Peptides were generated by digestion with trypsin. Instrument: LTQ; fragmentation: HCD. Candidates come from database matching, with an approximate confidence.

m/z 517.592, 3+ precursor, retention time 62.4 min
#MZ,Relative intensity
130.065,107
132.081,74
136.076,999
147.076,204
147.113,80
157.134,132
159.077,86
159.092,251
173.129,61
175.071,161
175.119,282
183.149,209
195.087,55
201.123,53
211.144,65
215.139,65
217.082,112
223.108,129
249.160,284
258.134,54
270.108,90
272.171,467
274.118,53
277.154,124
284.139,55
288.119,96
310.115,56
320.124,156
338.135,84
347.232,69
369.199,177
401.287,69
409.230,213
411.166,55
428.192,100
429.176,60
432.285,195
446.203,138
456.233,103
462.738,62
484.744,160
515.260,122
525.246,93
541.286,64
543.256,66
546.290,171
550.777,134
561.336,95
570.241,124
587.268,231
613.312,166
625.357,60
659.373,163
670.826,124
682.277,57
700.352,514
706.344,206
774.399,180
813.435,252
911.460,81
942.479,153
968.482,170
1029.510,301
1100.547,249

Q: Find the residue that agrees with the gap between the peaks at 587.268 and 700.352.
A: The two peaks differ by 113.084; this matches leucine or isoleucine (L/I), residue mass 113.084.

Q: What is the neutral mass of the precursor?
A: 1549.754 Da, the result of (m/z minus 1.00728) times 3.

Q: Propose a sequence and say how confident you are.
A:
* SSYLASEILW[Dioxidation]GHR, probability 90%

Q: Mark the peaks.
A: 136.08 Imm-Y, 147.08 a2, 159.08 internal AS, 159.09 Imm-W, 175.07 b2, 175.12 y1, 195.09 internal GH, 217.08 internal SE, 249.16 internal YL-CO, 270.11 internal ASE-H2O, 277.15 internal YL, 288.12 internal ASE, 320.12 b3-H2O, 338.14 b3, 369.20 y3, 462.74 y7-H2O(2+), 515.26 y8(2+), 550.78 y9(2+), 570.24 y4-NH3, 587.27 y4, 700.35 y5, 813.44 y6, 942.48 y7, 1029.51 y8, 1100.55 y9

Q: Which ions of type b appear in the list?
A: b2 and b3.

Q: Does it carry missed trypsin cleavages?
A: No missed cleavages.

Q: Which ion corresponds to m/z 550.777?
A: What appears at m/z 550.777 is y9(2+), namely the last 9 residues (ASEILWGHR), charge 2+.

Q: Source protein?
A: Inward rectifier potassium channel 4 (Kcnj4, P52189), residues 304 to 316 (other genes whose proteins hold it: 1).